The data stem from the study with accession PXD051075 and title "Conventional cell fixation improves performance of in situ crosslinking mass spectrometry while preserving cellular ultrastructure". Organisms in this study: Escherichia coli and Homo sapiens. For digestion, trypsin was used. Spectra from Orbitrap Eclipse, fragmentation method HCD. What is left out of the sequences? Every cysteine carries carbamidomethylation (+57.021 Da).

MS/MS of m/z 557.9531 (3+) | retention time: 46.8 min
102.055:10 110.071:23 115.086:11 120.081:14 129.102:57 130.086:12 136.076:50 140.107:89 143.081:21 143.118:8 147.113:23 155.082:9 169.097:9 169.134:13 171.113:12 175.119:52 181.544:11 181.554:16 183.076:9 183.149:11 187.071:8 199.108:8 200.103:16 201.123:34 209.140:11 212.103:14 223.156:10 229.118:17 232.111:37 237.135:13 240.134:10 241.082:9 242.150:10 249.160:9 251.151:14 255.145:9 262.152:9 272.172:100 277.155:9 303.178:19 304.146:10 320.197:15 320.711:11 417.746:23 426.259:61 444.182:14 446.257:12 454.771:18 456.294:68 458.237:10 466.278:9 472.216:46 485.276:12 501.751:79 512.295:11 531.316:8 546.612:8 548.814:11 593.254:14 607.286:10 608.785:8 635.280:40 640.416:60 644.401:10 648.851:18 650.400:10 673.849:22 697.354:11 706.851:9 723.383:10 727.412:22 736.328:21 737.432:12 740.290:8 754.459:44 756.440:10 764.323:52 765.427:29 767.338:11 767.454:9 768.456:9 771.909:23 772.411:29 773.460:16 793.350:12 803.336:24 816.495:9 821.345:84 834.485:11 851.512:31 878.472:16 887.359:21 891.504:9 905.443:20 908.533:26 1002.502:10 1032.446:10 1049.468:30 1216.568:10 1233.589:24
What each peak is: 272.172 [y2], 821.345 [b7], 456.294 [y3], 426.259 [y6++], 640.416 [y4], 764.323 [b6], 175.119 [y1], 136.076 [imm Y], 472.216 [b4], 754.459 [y5], 635.280 [b5], 851.512 [y6], 908.533 [y7], 803.336 [b7-H2O], 417.746 [y6-NH3++], 736.328 [a6], 454.771 [y7++], 212.103 [internal PN], 793.350 [a7], 446.257 [y7-NH3++], 737.432 [y5-NH3], 834.485 [y6-NH3], 320.711 [y4++], 1032.446 [b9], 102.055 [imm E], 607.286 [a5], 1216.568 [b10], 155.082 [internal GP], 255.145 [y2-NH3], 891.504 [y7-NH3], 608.785 [b10++], 187.071 [internal EG]
Possible identities:
- GREEYEGPNK[Propionyl]K[Propionyl]PR - 90%
Chemical formula: C72H114N22O24
Share of listed intensity explained: 45%
Bonds covered: 9 of 12
Protein: Splicing factor, proline- and glutamine-rich (SFPQ, P23246)
Position in protein: 694-706
Taxon: Homo sapiens
Stretches of unproven order: G1-E4